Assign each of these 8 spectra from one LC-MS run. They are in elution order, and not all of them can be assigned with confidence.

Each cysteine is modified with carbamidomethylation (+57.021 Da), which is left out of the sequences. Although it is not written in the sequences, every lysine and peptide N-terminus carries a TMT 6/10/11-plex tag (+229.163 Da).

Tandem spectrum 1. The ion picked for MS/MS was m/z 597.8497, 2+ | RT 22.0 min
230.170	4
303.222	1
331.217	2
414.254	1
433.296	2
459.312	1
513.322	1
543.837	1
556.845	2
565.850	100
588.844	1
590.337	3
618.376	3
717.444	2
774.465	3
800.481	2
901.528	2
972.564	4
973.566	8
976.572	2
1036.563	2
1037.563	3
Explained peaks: 433.296 = y(2), 618.376 = y(4), 717.444 = y(5), 331.217 = b(1), 800.481 = y(6)-CH4SO, 414.254 = b(2)-CH4SO, 513.322 = b(3)-CH4SO, 303.222 = a(1), 565.850 = prec-CH4SO(2+), 588.844 = prec-H2O(2+), 230.170 = cleaved tag
Match: TM[+15.9949]VGQGK
Certainty: probable

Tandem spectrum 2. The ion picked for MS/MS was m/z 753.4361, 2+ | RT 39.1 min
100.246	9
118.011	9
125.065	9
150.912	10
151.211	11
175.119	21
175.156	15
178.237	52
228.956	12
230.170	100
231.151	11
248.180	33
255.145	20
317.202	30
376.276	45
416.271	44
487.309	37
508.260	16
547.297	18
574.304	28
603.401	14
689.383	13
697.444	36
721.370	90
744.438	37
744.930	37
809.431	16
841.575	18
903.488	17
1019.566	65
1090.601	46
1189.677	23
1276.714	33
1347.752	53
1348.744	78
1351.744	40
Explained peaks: 175.119 = y(1), 809.431 = y(7), 1019.566 = y(9), 1090.601 = y(10), 1189.677 = y(11), 317.202 = b(1), 416.271 = b(2), 487.309 = b(3), 697.444 = b(5), 255.145 = y(2)-NH3, 744.438 = prec-H2O(2+), 744.930 = prec-NH3(2+), 230.170 = cleaved tag
Match: SVAPLPQQPSPR
Certainty: probable

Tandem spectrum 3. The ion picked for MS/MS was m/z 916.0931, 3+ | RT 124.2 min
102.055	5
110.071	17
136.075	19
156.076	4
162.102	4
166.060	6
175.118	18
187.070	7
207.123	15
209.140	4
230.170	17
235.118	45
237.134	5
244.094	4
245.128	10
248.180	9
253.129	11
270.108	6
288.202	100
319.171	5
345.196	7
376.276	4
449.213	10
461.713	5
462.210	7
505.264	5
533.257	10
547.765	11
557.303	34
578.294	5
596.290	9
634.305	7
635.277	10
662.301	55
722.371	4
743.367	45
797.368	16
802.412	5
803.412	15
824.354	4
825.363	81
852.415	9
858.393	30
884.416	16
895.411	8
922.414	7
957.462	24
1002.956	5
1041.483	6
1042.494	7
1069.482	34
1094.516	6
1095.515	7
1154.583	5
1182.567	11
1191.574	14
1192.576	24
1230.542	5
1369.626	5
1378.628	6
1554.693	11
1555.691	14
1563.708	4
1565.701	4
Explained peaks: no assignments
Match: unknown
A peptide near this m/z would explain some peaks: DGMEYPFIGEGEPHVDGEPGDLR [z=3] - 175.118 = y(1), 288.202 = y(2), 533.257 = b(3), 557.303 = y(5), 662.301 = b(4), 743.367 = y(7), 825.363 = b(5), 858.393 = y(8), 922.414 = b(6), 957.462 = y(9), 1069.482 = b(7), 1094.516 = y(10), 1182.567 = b(8), 1191.574 = y(11), 1554.693 = b(12), 1563.708 = y(15)

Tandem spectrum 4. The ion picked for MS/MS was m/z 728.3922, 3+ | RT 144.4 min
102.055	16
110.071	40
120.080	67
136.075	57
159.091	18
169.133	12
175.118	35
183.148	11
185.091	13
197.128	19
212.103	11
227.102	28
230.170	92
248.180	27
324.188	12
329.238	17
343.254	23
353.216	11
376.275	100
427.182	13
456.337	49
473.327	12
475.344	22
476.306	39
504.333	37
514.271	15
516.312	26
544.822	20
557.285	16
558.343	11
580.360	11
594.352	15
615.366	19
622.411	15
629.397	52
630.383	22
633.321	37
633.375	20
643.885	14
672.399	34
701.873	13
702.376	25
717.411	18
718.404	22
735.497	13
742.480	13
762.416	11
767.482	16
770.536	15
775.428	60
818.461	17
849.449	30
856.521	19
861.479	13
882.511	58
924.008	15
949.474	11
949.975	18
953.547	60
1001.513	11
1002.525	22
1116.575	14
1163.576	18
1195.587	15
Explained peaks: no assignments
Match: unknown

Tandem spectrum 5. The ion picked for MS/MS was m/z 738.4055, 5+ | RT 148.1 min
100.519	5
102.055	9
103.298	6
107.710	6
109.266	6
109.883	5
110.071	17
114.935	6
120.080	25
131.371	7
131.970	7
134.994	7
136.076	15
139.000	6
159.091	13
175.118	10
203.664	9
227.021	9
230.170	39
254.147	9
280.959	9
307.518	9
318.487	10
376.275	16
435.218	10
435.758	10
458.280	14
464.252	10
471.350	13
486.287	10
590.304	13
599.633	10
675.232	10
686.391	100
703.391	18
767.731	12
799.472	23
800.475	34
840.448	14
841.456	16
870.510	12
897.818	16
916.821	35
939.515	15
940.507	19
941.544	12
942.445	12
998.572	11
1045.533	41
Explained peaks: 175.118 = y(1), 590.304 = y(5), 703.391 = y(6), 840.448 = y(7), 939.515 = y(8), 458.280 = b(2), 686.391 = b(4), 799.472 = b(5), 870.510 = b(6), 941.544 = b(7), 998.572 = b(8), 800.475 = b(11)(2+), 254.147 = int(PGV), 102.055 = imm E, 110.071 = imm H, 230.170 = cleaved tag
Match: EVLDIAAGMIKPGVTTEEIDHAVHLACIAR
Certainty: probable

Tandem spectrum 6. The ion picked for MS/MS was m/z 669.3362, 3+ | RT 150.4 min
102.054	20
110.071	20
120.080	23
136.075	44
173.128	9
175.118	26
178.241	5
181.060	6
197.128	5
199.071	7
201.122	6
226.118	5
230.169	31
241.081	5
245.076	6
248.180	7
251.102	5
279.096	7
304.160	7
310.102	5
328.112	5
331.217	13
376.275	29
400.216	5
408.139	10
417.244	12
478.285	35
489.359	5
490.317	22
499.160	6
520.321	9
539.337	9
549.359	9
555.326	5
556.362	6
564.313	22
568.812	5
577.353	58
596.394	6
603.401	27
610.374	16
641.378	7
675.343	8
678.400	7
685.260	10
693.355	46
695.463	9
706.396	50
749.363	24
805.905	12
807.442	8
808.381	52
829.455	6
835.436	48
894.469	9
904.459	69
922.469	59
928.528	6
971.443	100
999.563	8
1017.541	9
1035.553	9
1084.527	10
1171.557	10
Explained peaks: 175.118 = y(1), 304.160 = y(2), 417.244 = y(3), 564.313 = y(4), 693.355 = y(5), 808.381 = y(6), 971.443 = y(7), 1084.527 = y(8), 1171.557 = y(9), 331.217 = b(1), 478.285 = b(2), 577.353 = b(3), 706.396 = b(4), 835.436 = b(5), 922.469 = b(6), 1035.553 = b(7), 400.216 = y(3)-NH3, 675.343 = y(5)-H2O, 904.459 = b(6)-H2O, 1017.541 = b(7)-H2O, 549.359 = a(3), 678.400 = a(4), 807.442 = a(5), 894.469 = a(6), 173.128 = int(SI-CO), 201.122 = int(SI), 245.076 = int(DE), 251.102 = int(YD-CO), 279.096 = int(YD), 408.139 = int(YDE), 102.054 = imm E, 120.080 = imm F, 136.075 = imm Y, 230.169 = cleaved tag
Match: TFVEESIYDEFLER
Certainty: secure

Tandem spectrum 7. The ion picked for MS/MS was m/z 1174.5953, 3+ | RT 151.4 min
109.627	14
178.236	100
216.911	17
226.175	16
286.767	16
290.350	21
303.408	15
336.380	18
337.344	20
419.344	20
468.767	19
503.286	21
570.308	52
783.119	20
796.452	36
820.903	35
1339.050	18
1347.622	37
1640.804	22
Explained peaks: 1347.622 = y(11), 1640.804 = y(14), 820.903 = y(14)(2+), 503.286 = b(2), 796.452 = b(5)
Match: LCPPVSGQAAMDIVVNPPVPGEESFELFHR
Certainty: uncertain

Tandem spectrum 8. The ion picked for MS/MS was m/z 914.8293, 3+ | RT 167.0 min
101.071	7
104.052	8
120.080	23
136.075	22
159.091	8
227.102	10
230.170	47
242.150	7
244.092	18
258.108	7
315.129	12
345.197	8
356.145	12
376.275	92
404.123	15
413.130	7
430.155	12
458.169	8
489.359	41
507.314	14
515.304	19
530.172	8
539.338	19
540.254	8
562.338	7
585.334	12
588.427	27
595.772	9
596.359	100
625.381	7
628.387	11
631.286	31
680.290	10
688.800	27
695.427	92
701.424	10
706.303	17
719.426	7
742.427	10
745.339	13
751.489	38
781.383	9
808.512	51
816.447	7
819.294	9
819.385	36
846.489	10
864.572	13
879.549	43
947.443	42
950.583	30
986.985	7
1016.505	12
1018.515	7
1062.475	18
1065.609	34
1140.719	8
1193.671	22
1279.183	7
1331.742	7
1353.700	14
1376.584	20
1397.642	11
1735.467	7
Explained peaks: 376.275 = y(1), 489.359 = y(2), 588.427 = y(3), 751.489 = y(4), 864.572 = y(5), 1140.719 = y(7), 345.197 = b(1), 706.303 = b(4), 819.385 = b(5), 947.443 = b(6), 1062.475 = b(7), 1376.584 = b(10), 315.129 = int(DQA), 430.155 = int(DQAD), 101.071 = imm Q, 136.075 = imm Y, 230.170 = cleaved tag
Match: DCSNLQDQADILYLLYVIK
Certainty: secure

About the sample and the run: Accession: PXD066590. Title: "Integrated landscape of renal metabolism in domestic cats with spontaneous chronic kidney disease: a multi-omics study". Derived from Felis catus. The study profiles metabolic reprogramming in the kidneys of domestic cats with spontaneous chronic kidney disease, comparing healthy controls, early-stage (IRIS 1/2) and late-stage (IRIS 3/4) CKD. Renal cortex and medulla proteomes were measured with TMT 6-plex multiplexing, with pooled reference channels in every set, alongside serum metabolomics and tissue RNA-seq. Recorded for this sample: material: kidney cortex. Proteins were digested with trypsin. Acquisition instrument: Orbitrap Fusion Lumos.